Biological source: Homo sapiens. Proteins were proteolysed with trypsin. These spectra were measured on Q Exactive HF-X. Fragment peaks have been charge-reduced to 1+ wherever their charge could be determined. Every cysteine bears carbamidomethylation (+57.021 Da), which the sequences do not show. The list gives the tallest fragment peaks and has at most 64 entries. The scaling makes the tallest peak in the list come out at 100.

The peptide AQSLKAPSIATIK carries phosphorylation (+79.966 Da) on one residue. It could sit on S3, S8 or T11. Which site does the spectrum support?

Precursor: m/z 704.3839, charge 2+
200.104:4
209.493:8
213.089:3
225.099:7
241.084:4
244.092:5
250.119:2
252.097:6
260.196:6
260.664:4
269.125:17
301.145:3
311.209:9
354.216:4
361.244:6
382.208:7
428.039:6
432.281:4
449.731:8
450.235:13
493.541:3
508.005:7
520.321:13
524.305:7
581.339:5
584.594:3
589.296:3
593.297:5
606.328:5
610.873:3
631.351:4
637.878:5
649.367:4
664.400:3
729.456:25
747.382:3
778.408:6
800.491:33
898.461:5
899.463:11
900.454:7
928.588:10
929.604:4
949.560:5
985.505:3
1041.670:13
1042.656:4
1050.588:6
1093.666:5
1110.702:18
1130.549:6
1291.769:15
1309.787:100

Checked against y7 at 729.456, y8 at 800.491 and y10 at 1041.670: S3 fits, no fit for S8. When tested against y7 at 729.456, y8 at 800.491 and y10 at 1041.670, the placement at S3 holds and the placement at T11 does not. S3 bears the modification, and the peptide is AQS[Phospho]LKAPSIATIK.

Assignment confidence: 99%
Fragment annotation:
| m/z | ion |
|---|---|
| 260.196 | y2 |
| 361.244 | y3 |
| 432.281 | y4 |
| 729.456 | y7 |
| 800.491 | y8 |
| 928.588 | y9 |
| 1041.670 | y10 |
| 200.104 | b2 |
| 1110.702 | y11-H3PO4 |
| 269.125 | b3-H3PO4 |
| 382.208 | b4-H3PO4 |
| 581.339 | b6-H3PO4 |
| 949.560 | b10-H3PO4 |
| 1050.588 | b11-H3PO4 |
| 1130.549 | b11-H2O |